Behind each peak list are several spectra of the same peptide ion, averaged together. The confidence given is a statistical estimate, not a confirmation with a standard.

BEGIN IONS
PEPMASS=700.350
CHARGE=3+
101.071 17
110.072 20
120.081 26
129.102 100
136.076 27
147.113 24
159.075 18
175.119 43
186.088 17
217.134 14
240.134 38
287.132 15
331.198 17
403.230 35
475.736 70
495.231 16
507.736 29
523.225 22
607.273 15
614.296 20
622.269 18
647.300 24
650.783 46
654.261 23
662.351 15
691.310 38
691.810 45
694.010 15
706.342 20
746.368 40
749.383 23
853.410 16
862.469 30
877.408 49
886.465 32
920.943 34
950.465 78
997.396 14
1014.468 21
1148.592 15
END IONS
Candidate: KFTGEVSLTGQ(deam)PFVM(ox)EPSK
How sure: secure
PTMs: deamidation on Q11 and oxidation on M15
Formula: C94H147N21O31S
Matched intensity: 41%
Bond coverage: 9 of 18
Species: Escherichia coli
Residues whose order the peaks leave open: K1-V6, T9-Q11, M15-E16, P17-S18
Peak annotations: 129.102 = y1-H2O+ | 950.465 = y8+ | 475.736 = y8++ | 886.465 = y8-CH4SO+ | 862.469 = b8+ | 120.081 = F immonium | 147.113 = y1+ | 749.383 = b7+ | 523.225 = int(FVM(ox)E) | 706.342 = y6+ | 331.198 = y3+ | 853.410 = y7+ | 662.351 = b6+ | 607.273 = y5+

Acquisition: organism=Escherichia coli. Tandem mass spectra were obtained by HCD.